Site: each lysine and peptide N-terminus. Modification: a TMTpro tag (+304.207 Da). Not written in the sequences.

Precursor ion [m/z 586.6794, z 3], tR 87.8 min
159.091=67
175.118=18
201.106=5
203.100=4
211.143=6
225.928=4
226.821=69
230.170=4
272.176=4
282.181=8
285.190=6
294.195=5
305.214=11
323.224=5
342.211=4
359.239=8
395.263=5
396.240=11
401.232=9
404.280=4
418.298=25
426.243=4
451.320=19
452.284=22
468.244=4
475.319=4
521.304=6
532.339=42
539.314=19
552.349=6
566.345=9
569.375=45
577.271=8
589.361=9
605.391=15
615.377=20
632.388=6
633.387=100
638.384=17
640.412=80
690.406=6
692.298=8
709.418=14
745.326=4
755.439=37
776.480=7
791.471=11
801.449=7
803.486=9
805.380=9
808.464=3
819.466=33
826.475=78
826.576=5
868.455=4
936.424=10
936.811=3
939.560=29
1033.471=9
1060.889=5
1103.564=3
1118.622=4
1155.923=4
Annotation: 159.09 is immonium W; 175.12 is y1; 211.14 is internal PI; 282.18 is internal API; 285.19 is y5^2; 305.21 is tag ion; 342.21 is y3-NH3; 359.24 is y3; 395.26 is internal PIAL; 418.30 is b1; 532.34 is b2; 552.35 is y5-NH3; 569.38 is y5; 605.39 is a3; 615.38 is b3-H2O; 633.39 is b3; 640.41 is y6; 755.44 is y7; 791.47 is a4; 801.45 is b4-H2O; 808.46 is y8-H2O; 819.47 is b4; 826.48 is y8; 939.56 is y9; 1118.62 is b7
Top candidate: LNTWIADAPIALR (prob. 0.99)
Calculated mass: 1757.0160 Da
Error: +0.2 ppm
Share of listed intensity explained: 66%
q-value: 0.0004
Precursor neutral mass: 1757.016 Da

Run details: The proteins were cleaved with trypsin. The data come from Orbitrap Fusion Lumos.